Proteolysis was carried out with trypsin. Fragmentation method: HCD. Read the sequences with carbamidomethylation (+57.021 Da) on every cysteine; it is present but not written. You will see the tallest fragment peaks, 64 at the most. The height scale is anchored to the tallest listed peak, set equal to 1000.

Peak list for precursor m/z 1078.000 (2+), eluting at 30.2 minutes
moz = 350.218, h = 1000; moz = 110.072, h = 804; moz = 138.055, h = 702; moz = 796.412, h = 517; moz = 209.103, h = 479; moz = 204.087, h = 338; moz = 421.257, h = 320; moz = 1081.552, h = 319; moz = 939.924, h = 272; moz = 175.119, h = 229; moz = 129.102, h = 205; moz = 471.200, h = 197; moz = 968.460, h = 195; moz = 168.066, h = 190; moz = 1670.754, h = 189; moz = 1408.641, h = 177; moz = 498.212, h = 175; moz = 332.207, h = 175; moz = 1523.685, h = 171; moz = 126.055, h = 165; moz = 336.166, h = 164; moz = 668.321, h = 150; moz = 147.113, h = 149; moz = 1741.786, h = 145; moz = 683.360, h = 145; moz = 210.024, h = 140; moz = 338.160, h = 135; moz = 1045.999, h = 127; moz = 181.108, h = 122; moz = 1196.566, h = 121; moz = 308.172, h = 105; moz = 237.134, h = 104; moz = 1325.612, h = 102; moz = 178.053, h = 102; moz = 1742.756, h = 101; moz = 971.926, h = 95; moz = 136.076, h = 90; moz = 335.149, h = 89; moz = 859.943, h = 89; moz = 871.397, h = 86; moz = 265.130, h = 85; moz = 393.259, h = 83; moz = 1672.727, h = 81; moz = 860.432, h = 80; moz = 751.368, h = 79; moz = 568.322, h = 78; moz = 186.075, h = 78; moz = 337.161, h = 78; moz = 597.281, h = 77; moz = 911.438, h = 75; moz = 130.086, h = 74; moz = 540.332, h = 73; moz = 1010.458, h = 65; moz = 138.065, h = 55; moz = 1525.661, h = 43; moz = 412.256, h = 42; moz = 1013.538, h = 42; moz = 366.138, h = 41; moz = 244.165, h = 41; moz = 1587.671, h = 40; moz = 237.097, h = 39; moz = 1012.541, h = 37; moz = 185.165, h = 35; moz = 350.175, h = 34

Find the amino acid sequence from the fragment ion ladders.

The precursor appears at m/z 1078.000 with charge 2+; its neutral mass is 2153.985 Da.

From a start of water plus a proton (19.018), the y ions read from the C-terminal end:
y1 175.119: +156.101 = R
y2 335.149: +160.030 = C(+57.02)
y3 498.212: +163.063 = Y
y4 597.281: +99.069 = V
y5 668.321: +71.040 = A
y6 796.412: +128.091 = K
y7 911.438: +115.026 = D
y8 968.460: +57.022 = G
y9 1081.552: +113.092 = L/I
y10 1196.566: +115.014 = D
y11 1325.612: +129.046 = E
y13 1587.671: +262.059 = tentatively D + M(+15.99), order unknown
From the end of the y ladder to the whole peptide (MH+): 567.32 = unidentified residues

b ladder, read from the N-terminal end, beginning with a proton (1.007):
b? 350.218: +349.211 = unidentified residues
b? 421.257: +71.039 = A
b? 568.322: +147.065 = F

Combined: [349.211]AF[262.059]EDLGDKAVYCR. These steps give only the mass of each gap. L stands for leucine or isoleucine, which have the same mass.

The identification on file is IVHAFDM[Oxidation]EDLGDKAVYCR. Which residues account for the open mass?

The gap of 349.211 is IVH, calculated 349.211.
The gap of 262.059 is DM[Oxidation], calculated 262.062.
Whole peptide: calculated 2153.987 Da, measured 2153.985.

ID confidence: 0.99
Peak annotations: imm. H (110.072); imm. Y (136.076); y1 (175.119); internal HA-CO (181.108); a2 (185.165); internal HA (209.103); internal VH (237.134); internal VHA (308.172); b3-H2O (332.207); y2 (335.149); b3 (350.218); a4 (393.259); b4 (421.257); internal HAFD (471.200); y3 (498.212); a5 (540.332); b5 (568.322); y4 (597.281); y5 (668.321); y6 (796.412); y7 (911.438); y16-CH4SO²⁺ (939.924); y8 (968.460); y16²⁺ (971.926); b9-CH4SO (1010.458); prec-CH4SO²⁺ (1045.999); y9 (1081.552); y10 (1196.566); y11 (1325.612); y13-CH4SO (1523.685); y13 (1587.671); y14-CH4SO (1670.754); y15-CH4SO (1741.786)